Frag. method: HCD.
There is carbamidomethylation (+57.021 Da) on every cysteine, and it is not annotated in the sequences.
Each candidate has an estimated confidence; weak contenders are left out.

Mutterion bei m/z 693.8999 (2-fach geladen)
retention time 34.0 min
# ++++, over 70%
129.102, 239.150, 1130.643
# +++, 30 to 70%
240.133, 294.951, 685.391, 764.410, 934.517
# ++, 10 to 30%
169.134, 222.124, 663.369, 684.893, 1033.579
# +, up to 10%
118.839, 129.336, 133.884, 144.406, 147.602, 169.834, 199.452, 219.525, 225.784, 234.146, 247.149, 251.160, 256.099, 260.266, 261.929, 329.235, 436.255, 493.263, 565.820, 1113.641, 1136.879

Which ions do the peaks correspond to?
234.146: y2 +SK
493.263: y5 +ATS
663.369: y7 +GL
764.410: y8 +T
934.517: y10 +GL
1033.579: y11 +V
1130.643: y12 +P
565.820: y12++
129.102: y1-H2O
239.150: b2-H2O
240.133: b2-NH3
436.255: b4-NH3
684.893: precursor-H2O++
685.391: precursor-NH3++

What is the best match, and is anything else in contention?
QKPVGLTGLATSSK (confidence 0.99)